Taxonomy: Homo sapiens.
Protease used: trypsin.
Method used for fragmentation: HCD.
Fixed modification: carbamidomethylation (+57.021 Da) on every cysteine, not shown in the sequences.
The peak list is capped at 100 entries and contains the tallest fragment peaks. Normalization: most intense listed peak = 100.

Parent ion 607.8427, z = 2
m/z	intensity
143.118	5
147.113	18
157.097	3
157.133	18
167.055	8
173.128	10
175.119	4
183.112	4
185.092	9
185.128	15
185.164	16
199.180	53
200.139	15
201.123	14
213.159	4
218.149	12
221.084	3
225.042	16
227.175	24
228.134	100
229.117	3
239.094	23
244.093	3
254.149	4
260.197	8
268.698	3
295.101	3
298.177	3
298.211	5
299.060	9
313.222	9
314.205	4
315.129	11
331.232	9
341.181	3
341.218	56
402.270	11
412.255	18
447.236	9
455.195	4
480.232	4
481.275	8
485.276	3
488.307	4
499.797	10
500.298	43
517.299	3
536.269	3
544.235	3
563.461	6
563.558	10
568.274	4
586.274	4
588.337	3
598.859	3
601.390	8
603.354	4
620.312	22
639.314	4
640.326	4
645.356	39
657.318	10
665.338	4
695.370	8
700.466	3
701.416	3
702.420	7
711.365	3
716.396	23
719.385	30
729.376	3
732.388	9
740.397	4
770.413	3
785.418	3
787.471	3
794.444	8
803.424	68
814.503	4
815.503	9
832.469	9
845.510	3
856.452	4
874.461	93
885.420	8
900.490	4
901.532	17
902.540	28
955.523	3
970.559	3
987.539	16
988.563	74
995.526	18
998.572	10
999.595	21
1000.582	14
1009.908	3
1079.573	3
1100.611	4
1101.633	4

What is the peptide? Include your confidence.
[+43.0058]-ALIASAGADALAK - confident

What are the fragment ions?
147.113 y1, 157.133 internal IA-CO, 185.128 internal IA, 200.139 a2, 201.123 y2-NH3, 218.149 y2, 228.134 b2, 244.093 internal GAD, 298.211 internal LIA, 313.222 a3, 314.205 y3-NH3, 315.129 internal AGAD, 331.232 y3, 341.218 b3, 402.270 y4, 412.255 b4, 481.275 b5-H2O, 485.276 y11-H2O++, 517.299 y5, 588.337 y6, 645.356 y7, 716.396 y8, 785.418 y9-H2O, 803.424 y9, 856.452 y10-H2O, 874.461 y10, 987.539 y11
Probably mixed in: LLSGGSVLDIIK/2 at m/z 607.87, with 227.175 b2, 260.197 y2, 488.307 y4, 601.390 y5, 901.532 y9, 988.563 y10